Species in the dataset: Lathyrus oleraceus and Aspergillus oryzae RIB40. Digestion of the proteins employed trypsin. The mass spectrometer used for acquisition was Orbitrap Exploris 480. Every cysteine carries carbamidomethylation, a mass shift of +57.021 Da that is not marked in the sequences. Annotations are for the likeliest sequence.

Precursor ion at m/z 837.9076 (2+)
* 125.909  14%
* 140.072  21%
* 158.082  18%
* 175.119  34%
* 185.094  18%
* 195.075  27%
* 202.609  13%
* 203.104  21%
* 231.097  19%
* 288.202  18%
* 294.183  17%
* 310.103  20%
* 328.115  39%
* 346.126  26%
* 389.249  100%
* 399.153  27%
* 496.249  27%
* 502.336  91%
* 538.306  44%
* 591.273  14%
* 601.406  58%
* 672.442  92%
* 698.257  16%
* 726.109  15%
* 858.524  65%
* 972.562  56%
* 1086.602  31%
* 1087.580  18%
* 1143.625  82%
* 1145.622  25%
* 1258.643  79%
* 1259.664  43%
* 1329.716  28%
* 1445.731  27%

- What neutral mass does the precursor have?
  Multiplying (m/z − 1.00728) by 2 gives a neutral mass of 1673.801 Da.

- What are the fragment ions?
  175.119 (y1+); 203.104 (a2+); 231.097 (b2+); 288.202 (y2+); 328.115 (b3-H2O+); 346.126 (b3+); 389.249 (y3+); 399.153 (b4-H2O+); 502.336 (y4+); 601.406 (y5+); 672.442 (y6+); 858.524 (y7+); 972.562 (y8+); 1086.602 (y9+); 1143.625 (y10+); 1258.643 (y11+); 1329.716 (y12+)

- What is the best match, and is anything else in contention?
  #1 ETDADGNNWAVITLR | 0.99

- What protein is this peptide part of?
  Cyanate hydratase (cyn1, Q2UAX9, Aspergillus oryzae), residues 137 to 151.

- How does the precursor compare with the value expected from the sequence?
  With a calculated m/z of 837.9077, the error comes to -0.2 ppm.

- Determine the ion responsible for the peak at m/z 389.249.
  Ion y3+ is the peak at m/z 389.249: the last 3 residues (TLR), charge 1+.